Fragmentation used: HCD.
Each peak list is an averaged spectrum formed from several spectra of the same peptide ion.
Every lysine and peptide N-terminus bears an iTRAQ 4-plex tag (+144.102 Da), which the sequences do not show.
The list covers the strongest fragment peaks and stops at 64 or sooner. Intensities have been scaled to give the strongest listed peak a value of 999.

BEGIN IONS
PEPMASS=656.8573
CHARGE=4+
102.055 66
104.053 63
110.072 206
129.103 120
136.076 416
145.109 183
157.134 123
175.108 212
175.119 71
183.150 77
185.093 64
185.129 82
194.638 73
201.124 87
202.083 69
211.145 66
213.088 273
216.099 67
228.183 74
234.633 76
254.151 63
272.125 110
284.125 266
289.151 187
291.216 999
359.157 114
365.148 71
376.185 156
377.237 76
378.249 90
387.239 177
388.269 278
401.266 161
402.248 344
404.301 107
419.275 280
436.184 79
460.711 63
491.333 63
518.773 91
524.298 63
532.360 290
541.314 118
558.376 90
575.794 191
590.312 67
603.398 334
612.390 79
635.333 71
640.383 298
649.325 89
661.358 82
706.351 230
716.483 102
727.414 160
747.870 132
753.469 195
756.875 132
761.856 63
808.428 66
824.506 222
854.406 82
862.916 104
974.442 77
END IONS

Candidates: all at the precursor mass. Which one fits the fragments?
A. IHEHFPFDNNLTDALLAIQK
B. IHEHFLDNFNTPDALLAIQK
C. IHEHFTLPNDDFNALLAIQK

IHEHFLDNFNTPDALLAIQK (B). For the b and y ions, the match counts are 9 for A, 14 for B and 9 for C.

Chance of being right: 99%
Peaks accounted for: 102.055 is imm. E | 110.072 is imm. H | 145.109 is intact tag | 157.134 is internal AL-CO | 185.093 is internal PD-CO | 185.129 is internal AL | 213.088 is internal PD | 216.099 is internal NT | 284.125 is internal PDA | 291.216 is y1 | 376.185 is internal FLD | 401.266 is y2-H2O | 402.248 is y2-NH3 | 419.275 is y2 | 518.773 is b7²⁺ | 524.298 is b3 | 532.360 is y3 | 575.794 is b8²⁺ | 603.398 is y4 | 649.325 is b9²⁺ | 661.358 is b4 | 706.351 is b10²⁺ | 716.483 is y5 | 747.870 is b11-H2O²⁺ | 756.875 is b11²⁺ | 808.428 is b5 | 854.406 is b13-NH3²⁺ | 862.916 is b13²⁺